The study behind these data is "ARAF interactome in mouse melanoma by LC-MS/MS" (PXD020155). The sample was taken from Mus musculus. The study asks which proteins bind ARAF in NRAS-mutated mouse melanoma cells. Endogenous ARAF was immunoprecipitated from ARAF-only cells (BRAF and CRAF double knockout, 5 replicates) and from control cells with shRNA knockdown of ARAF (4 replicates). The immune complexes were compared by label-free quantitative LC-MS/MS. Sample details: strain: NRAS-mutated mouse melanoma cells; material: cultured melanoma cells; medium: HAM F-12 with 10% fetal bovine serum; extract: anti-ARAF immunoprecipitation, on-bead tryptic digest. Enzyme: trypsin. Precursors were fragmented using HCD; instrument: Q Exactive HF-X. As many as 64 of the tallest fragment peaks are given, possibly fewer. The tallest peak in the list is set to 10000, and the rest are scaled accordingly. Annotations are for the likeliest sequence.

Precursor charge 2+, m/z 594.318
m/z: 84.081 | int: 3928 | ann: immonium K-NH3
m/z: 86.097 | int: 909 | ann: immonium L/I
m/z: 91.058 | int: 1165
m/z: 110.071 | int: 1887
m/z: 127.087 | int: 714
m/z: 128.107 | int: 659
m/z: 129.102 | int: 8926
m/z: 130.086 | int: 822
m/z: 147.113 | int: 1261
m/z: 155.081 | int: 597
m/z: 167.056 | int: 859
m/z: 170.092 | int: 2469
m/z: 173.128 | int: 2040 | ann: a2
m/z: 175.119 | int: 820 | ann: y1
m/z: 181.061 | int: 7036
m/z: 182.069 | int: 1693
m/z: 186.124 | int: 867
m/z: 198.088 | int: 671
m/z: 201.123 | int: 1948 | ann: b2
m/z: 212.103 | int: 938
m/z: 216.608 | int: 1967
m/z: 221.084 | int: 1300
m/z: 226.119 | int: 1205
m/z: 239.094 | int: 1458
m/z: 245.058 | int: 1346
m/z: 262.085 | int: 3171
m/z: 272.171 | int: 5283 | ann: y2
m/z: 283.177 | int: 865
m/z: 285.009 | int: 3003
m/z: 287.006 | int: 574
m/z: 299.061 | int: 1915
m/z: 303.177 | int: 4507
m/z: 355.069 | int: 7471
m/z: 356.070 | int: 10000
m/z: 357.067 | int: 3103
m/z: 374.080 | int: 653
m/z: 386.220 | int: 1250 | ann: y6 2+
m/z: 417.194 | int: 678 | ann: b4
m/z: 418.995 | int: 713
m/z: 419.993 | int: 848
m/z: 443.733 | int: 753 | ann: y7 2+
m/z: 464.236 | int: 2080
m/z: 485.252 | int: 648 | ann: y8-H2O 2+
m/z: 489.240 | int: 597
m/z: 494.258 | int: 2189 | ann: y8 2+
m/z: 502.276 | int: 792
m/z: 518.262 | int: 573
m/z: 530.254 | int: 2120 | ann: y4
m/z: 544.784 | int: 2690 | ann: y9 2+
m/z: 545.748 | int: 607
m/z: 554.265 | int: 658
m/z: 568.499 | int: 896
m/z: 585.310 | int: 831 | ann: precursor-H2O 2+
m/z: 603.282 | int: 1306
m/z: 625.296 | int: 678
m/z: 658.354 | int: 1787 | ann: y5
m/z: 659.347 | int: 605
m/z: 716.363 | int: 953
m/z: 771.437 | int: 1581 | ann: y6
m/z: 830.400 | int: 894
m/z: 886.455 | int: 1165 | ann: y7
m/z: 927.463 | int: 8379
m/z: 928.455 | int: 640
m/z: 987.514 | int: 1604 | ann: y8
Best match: VTTDLKEEPR (confidence 0.99)
Molecular formula: C50H86N14O19
Calculated monoisotopic mass: 1186.6194 Da
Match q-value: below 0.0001
Protein's organism: Mus musculus
Order not shown by the fragments: none